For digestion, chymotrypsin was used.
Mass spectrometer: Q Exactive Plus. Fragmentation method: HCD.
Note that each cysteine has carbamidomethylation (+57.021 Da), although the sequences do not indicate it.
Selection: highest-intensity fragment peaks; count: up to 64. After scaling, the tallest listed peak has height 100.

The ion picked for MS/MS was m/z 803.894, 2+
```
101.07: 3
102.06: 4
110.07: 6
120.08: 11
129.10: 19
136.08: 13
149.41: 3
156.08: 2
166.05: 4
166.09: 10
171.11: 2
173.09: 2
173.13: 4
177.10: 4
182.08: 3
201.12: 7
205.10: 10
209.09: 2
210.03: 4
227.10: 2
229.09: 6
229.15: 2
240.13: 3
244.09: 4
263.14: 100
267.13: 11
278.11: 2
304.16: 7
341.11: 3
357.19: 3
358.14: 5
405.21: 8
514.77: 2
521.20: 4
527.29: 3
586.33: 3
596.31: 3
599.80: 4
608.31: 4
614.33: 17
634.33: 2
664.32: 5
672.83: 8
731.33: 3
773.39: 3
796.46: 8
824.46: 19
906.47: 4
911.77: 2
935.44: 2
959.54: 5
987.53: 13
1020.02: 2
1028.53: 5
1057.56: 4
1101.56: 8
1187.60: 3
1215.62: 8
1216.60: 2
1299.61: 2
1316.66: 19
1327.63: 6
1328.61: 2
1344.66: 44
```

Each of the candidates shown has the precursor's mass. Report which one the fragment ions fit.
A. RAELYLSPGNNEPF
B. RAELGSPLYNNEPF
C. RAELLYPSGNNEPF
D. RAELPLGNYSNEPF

B
Matched b and y ion counts: 9 for A, 12 for B, 9 for C and 8 for D.

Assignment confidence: 0.99
Marked peaks: 166.09 y1 +F, 263.14 y2 +P, 357.19 b3 +RAE, 527.29 b5 +LG, 614.33 b6 +S, 824.46 b8 +PL, 987.53 b9 +Y, 1101.56 b10 +N, 1215.62 b11 +N, 608.31 b11²⁺, 1344.66 b12 +E, 672.83 b12²⁺, 596.31 b6-H2O, 599.80 b11-NH3²⁺, 1327.63 b12-NH3, 664.32 b12-NH3²⁺, 586.33 a6, 959.54 a9, 1316.66 a12, 171.11 LG internal, 209.09 EP-H2O internal, 227.10 EP internal, 229.09 NN internal, 244.09 NE internal, 278.11 YN internal, 358.14 NNE internal, 521.20 YNNE internal, 102.06 Imm-E, 120.08 Imm-F, 136.08 Imm-Y